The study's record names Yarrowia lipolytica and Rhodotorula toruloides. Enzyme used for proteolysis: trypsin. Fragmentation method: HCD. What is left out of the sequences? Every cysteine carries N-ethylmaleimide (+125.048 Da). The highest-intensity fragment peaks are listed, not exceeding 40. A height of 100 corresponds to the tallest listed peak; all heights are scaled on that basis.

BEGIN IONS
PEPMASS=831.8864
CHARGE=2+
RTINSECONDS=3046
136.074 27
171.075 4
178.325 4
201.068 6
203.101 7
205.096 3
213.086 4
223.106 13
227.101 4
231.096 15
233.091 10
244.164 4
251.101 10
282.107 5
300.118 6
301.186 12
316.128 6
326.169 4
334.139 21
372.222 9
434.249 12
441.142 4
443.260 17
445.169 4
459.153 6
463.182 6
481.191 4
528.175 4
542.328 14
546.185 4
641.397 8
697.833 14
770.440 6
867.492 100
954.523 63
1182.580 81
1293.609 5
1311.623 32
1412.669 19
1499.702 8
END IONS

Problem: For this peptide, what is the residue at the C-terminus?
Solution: Lysine, i.e. K.

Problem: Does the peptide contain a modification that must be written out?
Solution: No.

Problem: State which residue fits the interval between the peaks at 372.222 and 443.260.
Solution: Gap 71.038: alanine (A), residue mass 71.037.

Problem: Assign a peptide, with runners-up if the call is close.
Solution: YSTECSPEVVAAGPK
Conf.: confident

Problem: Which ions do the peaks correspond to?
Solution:
244.164,y2 +PK
301.186,y3 +G
372.222,y4 +A
443.260,y5 +A
542.328,y6 +V
641.397,y7 +V
770.440,y8 +E
867.492,y9 +P
434.249,y9^2
954.523,y10 +S
1182.580,y11 +C
1311.623,y12 +E
1412.669,y13 +T
1499.702,y14 +S
251.101,b2 +YS
481.191,b4 +TE
1293.609,y12-H2O
697.833,y13-H2O^2
233.091,b2-H2O
334.139,b3-H2O
463.182,b4-H2O
223.106,a2
203.101,int TE-CO
213.086,int TE-H2O
227.101,int PE
231.096,int TE
326.169,int PEV
441.142,int TEC-H2O
459.153,int TEC
546.185,int STEC
136.074,imm(Y)

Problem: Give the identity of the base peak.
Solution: That peak, m/z 867.492, is y9: the last 9 residues (PEVVAAGPK), charge 1+.

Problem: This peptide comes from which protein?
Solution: Phosphoenolpyruvate carboxykinase (ATP) (AAT19DRAFT_10841, A0A2S9ZY59, Rhodotorula toruloides), residues 647 to 661; number of other genes with the same peptide: 3.

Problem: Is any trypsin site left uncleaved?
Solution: It has none.

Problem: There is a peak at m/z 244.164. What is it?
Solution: Peak at m/z 244.164, assigned y2: the last 2 residues (PK), charge 1+.